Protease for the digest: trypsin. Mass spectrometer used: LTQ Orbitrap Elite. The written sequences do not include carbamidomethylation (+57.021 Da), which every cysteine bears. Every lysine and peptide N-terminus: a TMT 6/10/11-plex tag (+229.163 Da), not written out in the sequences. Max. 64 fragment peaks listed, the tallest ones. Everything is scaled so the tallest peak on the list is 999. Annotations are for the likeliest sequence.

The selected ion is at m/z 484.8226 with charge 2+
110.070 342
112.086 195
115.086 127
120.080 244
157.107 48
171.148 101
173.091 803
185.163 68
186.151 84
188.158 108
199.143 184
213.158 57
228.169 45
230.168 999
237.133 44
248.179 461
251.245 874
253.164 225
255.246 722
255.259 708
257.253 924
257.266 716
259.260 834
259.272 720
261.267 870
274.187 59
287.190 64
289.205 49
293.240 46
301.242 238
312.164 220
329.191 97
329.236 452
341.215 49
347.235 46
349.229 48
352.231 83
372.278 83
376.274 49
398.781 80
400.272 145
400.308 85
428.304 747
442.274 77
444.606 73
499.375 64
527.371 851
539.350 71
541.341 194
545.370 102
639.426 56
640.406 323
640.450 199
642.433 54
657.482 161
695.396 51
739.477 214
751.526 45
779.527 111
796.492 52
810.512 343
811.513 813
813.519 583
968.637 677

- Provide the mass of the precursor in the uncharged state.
  Subtract 1.00728 from the m/z and multiply the result by 2: 967.631 Da.

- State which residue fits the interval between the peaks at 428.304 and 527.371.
  The gap amounts to 99.067; the matching residue is valine (V) at residue mass 99.068.

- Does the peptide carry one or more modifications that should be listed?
  No reportable modification.

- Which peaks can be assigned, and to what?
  {"329.191": "y3", "442.274": "y4", "541.341": "y5", "640.406": "y6", "329.236": "b1", "428.304": "b2", "527.371": "b3", "640.450": "b4", "157.107": "y1-18", "312.164": "y3-17", "301.242": "a1", "400.308": "a2", "499.375": "a3", "968.637": "precursor", "112.086": "imm(R-17)", "230.168": "tag ion"}

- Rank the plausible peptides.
  VVVLGPR
Est. probability: 95%

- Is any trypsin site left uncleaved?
  No.

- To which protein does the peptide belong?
  B box-type domain-containing protein (MGAL_10B052198, A0A8B6BTD7), residues 453 to 459.